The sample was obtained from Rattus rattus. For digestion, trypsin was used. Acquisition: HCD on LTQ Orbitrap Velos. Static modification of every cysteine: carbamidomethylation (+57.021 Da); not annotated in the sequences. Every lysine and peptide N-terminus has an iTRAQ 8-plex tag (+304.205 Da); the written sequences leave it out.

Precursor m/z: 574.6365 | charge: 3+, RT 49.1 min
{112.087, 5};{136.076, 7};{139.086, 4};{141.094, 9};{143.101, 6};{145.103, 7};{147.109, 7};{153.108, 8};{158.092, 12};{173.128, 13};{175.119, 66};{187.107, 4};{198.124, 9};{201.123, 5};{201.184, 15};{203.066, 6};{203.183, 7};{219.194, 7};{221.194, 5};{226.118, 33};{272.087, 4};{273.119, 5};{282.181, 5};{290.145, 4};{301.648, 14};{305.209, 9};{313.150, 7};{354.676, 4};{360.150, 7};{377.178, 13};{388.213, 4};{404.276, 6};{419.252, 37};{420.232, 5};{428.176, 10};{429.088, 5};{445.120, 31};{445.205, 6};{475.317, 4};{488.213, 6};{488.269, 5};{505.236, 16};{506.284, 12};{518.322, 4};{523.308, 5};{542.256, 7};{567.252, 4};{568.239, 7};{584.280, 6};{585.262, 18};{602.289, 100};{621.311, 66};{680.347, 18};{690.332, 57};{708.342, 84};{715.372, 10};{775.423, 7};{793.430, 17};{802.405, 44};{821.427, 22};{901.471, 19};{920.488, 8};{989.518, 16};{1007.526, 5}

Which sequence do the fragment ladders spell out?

The precursor at m/z 574.6365 with charge 3+ has a neutral mass of 1720.888 Da.

y series read C-terminus first; origin at water plus a proton (19.018):
y1 175.119: +156.101 = R
y2 290.145: +115.026 = D
y3 377.178: +87.033 = S
y4 505.236: +128.058 = Q
y5 602.289: +97.053 = P
y6 715.372: +113.083 = L/I
y7 802.405: +87.033 = S
y8 901.471: +99.066 = V
From the last y ion up to MH+: 820.42 = unidentified residues

b ions: N-terminus first, starting mass one proton (1.007):
b1 419.252: +418.245 = N with the terminal +304.21
b2 506.284: +87.032 = S
b3 621.311: +115.027 = D
b4 708.342: +87.031 = S
b5 821.427: +113.085 = L/I
b6 920.488: +99.061 = V
b7 1007.526: +87.038 = S

NSDSIVSLPQSDR is the matched peptide, and its calculated mass is 1720.890 Da. These steps cannot tell L from I.

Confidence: firm, 99%
Annotated peaks: 175.119 is y1, 290.145 is y2, 377.178 is y3, 505.236 is y4, 602.289 is y5, 301.648 is y5²⁺, 715.372 is y6, 802.405 is y7, 901.471 is y8, 419.252 is b1, 506.284 is b2, 621.311 is b3, 708.342 is b4, 821.427 is b5, 920.488 is b6, 1007.526 is b7, 158.092 is y1-NH3, 273.119 is y2-NH3, 360.150 is y3-NH3, 488.213 is y4-NH3, 584.280 is y5-H2O, 585.262 is y5-NH3, 488.269 is b2-H2O, 690.332 is b4-H2O, 989.518 is b7-H2O, 680.347 is a4, 793.430 is a5, 173.128 is int(SI-CO), 187.107 is int(VS), 198.124 is int(PQ-CO), 201.123 is int(SI), 203.066 is int(SD), 226.118 is int(PQ), 313.150 is int(PQS), 428.176 is int(PQSD), 112.087 is Imm-R-NH3, 305.209 is cleaved tag